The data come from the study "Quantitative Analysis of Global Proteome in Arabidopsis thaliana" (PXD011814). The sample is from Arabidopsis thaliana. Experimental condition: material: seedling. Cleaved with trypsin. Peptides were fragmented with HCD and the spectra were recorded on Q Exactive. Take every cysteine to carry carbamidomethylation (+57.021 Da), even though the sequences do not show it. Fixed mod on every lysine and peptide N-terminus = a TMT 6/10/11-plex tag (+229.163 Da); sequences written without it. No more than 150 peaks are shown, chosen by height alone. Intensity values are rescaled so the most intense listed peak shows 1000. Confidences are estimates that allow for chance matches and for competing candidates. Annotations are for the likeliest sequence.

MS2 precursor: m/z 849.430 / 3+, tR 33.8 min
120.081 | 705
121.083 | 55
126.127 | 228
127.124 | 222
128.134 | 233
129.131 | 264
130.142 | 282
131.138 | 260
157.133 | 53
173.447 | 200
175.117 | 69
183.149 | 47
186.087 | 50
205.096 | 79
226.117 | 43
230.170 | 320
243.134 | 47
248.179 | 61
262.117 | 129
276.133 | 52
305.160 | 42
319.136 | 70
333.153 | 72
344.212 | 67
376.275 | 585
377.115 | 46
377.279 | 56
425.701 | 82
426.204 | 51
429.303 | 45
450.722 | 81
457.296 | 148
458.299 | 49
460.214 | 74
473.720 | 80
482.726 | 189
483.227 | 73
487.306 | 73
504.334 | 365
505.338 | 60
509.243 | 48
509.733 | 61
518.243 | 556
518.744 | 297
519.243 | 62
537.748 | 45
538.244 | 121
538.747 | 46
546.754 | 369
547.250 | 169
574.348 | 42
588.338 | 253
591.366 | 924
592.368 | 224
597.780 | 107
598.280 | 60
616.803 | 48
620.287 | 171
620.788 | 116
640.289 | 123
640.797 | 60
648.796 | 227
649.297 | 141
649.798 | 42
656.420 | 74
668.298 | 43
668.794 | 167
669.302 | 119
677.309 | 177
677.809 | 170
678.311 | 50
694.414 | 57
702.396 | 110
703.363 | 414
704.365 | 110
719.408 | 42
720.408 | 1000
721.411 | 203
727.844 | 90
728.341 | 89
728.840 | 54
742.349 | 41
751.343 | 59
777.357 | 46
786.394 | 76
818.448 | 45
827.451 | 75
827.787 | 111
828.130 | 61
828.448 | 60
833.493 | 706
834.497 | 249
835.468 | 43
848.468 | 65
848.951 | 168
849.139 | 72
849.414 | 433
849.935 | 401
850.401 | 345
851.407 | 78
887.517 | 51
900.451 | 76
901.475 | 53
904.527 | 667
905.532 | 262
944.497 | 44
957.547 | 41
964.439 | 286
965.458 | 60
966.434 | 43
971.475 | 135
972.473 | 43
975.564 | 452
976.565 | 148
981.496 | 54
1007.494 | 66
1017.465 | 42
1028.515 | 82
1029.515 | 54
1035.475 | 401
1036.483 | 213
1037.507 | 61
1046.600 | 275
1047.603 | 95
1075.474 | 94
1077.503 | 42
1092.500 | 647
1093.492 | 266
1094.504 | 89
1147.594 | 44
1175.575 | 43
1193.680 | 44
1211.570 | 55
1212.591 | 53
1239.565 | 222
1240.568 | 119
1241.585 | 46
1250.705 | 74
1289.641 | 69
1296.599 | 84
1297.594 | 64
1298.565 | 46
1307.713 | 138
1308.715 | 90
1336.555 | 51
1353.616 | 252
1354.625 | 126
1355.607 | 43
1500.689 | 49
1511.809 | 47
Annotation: {"120.08": "imm. F", "121.08": "imm. F M+1", "126.13": "reporter", "127.12": "reporter", "128.13": "reporter", "129.13": "reporter", "130.14": "reporter", "131.14": "reporter", "186.09": "internal NA", "205.10": "internal GF", "230.17": "tag ion", "243.13": "internal LE", "262.12": "internal GFG", "276.13": "internal AGF", "333.15": "internal AGFG", "344.21": "b1", "376.28": "y1", "377.28": "y1 M+1", "429.30": "a2", "457.30": "b2", "458.30": "b2 M+1", "487.31": "y2-17", "504.33": "y2", "505.34": "y2 M+1", "588.34": "b3", "591.37": "y3", "592.37": "y3 M+1", "702.40": "y4-18", "703.36": "b4", "704.37": "b4 M+1", "720.41": "y4", "721.41": "y4 M+1", "833.49": "y5", "834.50": "y5 M+1", "904.53": "y6", "905.53": "y6 M+1", "957.55": "y7-18", "964.44": "b6", "971.48": "y17-17^2", "975.56": "y7", "976.57": "y7 M+1", "1017.47": "b7-18", "1035.48": "b7", "1036.48": "b7 M+1", "1046.60": "y8", "1047.60": "y8 M+1", "1075.47": "b8-17", "1092.50": "b8", "1175.58": "b9-64", "1193.68": "y9", "1211.57": "a9", "1239.57": "b9", "1240.57": "b9 M+1", "1250.71": "y10", "1296.60": "b10", "1297.59": "b10 M+1", "1307.71": "y11", "1308.72": "y11 M+1", "1353.62": "b11", "1354.63": "b11 M+1", "1500.69": "b12", "1511.81": "y13"}
Sequence: NIMDM[+15.9949]NAGFGGFAAALESQK (secure)
Modified residues: oxidation on M5
Formula: C105[13C]8H178N26[15N]2O34S2
Monoisotopic mass: 2545.2711 Da
Explained intensity: 61%
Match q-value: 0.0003
Protein match: Probable methyltransferase PMT2 (At1g26850, B9DFI7)
Location: 466-485
Protein's organism: Arabidopsis thaliana
Residues the ladder does not order: M5-N6